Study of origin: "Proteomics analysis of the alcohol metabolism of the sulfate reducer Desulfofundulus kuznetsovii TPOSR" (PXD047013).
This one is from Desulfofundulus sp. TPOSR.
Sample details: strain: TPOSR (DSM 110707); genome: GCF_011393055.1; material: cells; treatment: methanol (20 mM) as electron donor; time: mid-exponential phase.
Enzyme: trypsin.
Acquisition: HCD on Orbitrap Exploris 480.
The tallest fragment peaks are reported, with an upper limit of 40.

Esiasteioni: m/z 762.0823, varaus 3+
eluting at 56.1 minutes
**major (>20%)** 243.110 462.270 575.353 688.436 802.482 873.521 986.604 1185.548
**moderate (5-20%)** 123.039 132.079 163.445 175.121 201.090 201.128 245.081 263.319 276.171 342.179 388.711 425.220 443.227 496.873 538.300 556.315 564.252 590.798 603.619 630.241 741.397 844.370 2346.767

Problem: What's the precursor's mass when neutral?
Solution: Multiplying (m/z − 1.00728) by 3 gives a neutral mass of 2283.225 Da.

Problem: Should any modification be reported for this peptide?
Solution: No, there is none to report.

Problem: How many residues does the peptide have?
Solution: 21 residues.

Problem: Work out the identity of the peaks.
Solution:
175.121,y1
276.171,y2
462.270,y4
575.353,y5
688.436,y6
802.482,y7
873.521,y8
986.604,y9
243.110,b2
342.179,b3
443.227,b4
556.315,b5
741.397,b7
1185.548,b11
425.220,b4-H2O
538.300,b5-H2O
201.090,int. AE

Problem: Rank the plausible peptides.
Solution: NQVTLGQAEEDIIANLISVTR
Estimated probability: 99%

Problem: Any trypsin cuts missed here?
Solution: The peptide contains none.